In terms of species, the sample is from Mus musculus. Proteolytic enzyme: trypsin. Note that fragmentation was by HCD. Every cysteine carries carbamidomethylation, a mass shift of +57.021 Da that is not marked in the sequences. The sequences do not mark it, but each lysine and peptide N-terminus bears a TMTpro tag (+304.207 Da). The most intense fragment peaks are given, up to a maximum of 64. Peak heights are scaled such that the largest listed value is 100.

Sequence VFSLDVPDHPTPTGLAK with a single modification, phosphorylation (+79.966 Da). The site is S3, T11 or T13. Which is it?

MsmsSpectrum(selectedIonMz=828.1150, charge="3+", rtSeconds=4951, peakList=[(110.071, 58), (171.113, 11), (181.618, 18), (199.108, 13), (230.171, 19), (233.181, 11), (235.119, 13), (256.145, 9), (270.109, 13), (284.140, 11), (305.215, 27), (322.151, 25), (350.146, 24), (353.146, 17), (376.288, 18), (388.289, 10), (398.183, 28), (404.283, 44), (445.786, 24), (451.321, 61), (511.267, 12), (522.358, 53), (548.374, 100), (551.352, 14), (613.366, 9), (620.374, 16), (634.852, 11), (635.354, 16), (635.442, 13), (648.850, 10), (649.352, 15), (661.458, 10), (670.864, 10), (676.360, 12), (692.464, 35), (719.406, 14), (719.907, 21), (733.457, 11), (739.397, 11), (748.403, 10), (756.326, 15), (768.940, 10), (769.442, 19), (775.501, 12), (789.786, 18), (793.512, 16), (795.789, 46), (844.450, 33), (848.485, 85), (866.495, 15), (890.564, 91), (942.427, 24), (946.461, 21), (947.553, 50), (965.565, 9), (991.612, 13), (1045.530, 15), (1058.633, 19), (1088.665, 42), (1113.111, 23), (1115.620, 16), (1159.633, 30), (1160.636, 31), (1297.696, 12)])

The residue carrying it is S3: VFS[Phospho]LDVPDHPTPTGLAK. S3 fits b5 at 946.461, b6 at 1045.530 and y8 at 1088.665; the alternative, T11, fails to. Ion evidence (y6^2 at 445.786, y6 at 890.564 and y8 at 1088.665) fits S3, not T13.

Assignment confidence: 99%
Annotated peaks: 110.071 imm(H), 171.113 GL internal, 199.108 PT internal, 235.119 HP internal, 305.215 whole tag, 350.146 PDH internal, 376.288 a1, 404.283 b1, 445.786 y6^2, 451.321 y1, 522.358 y2, 551.352 b2, 613.366 y9^2, 620.374 b3-H3PO4, 635.442 y3, 648.850 b9-H3PO4^2, 649.352 b9-H3PO4^2 iso1, 692.464 y4, 719.406 y11^2, 719.907 y11^2 iso1, 733.457 b4-H3PO4, 768.940 y12^2, 775.501 y5-H2O, 793.512 y5, 848.485 b5-H3PO4, 890.564 y6, 946.461 b5, 947.553 b6-H3PO4, 991.612 y7, 1045.530 b6, 1088.665 y8, 1159.633 b8-H3PO4, 1160.636 b8-H3PO4 iso1